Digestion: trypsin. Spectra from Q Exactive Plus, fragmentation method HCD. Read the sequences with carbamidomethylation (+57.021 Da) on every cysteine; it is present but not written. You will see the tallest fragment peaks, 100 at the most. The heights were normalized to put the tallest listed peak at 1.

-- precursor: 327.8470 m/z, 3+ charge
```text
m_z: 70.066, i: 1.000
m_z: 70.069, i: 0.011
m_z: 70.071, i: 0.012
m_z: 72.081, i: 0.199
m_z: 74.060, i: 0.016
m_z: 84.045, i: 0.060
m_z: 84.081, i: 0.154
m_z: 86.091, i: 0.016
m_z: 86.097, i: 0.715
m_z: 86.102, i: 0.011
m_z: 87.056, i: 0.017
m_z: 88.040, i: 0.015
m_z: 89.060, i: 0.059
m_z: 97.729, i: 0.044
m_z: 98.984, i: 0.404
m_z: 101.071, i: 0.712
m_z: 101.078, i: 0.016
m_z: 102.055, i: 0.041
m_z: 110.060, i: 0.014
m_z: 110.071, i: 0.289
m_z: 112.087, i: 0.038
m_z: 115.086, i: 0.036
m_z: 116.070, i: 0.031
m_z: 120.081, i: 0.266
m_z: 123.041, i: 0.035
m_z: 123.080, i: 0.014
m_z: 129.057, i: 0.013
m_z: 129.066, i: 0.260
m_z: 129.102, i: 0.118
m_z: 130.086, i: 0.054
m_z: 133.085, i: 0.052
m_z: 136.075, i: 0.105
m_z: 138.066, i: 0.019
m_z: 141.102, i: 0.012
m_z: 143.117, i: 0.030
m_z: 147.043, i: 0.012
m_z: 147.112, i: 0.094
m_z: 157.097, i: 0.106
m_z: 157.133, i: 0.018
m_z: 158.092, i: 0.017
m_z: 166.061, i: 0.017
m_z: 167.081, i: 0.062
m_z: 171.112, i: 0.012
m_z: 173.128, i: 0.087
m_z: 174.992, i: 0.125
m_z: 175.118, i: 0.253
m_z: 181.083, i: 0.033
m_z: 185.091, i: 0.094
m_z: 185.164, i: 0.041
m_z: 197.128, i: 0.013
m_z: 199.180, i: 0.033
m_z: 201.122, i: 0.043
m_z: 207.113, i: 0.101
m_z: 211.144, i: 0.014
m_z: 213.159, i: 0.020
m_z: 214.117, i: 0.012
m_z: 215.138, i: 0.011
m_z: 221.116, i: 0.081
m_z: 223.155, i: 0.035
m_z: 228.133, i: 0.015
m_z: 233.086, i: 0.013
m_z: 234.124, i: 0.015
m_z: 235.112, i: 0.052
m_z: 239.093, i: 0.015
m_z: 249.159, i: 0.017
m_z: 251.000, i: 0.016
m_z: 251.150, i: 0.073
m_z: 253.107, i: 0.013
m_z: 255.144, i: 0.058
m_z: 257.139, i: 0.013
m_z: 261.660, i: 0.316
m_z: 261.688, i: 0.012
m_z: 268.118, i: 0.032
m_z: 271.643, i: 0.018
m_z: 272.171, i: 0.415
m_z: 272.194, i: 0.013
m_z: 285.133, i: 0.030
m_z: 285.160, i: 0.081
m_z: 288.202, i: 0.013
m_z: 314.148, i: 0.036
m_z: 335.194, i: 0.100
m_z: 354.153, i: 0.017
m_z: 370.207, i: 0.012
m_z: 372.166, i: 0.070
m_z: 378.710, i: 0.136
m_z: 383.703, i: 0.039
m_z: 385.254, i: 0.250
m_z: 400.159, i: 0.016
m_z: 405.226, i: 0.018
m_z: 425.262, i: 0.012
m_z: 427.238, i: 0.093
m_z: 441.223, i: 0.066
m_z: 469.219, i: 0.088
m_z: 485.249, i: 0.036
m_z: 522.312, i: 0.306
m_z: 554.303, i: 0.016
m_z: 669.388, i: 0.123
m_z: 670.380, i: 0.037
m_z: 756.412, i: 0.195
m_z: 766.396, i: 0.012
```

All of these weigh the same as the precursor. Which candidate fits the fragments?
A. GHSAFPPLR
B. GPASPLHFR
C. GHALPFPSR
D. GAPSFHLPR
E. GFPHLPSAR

D

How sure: 99%
Identified fragments: 70.066 [imm(P)]; 86.097 [imm(L/I)]; 101.071 [a2]; 272.171 [y2]; 261.660 [y4++]; 522.312 [y4]; 110.071 [imm(H)]; 120.081 [imm(F)]; 129.066 [b2]; 175.118 [y1]; 385.254 [y3]; 756.412 [y6]; 378.710 [y6++]; 157.097 [int PS-CO]; 335.194 [y5++]; 185.091 [int PS]; 427.238 [y7++]; 469.219 [int PSFH]; 285.160 [y7+++]; 251.150 [int HL]; 372.166 [int SFH]; 167.081 [int PS-H2O]; 255.144 [y2-NH3]; 112.087 [imm(R-NH3)]; 485.249 [int SFHL]; 223.155 [int HL-CO]; 285.133 [int FH]; 158.092 [y1-NH3]; 354.153 [int SFH-H2O]; 211.144 [int LP]; 257.139 [int FH-CO]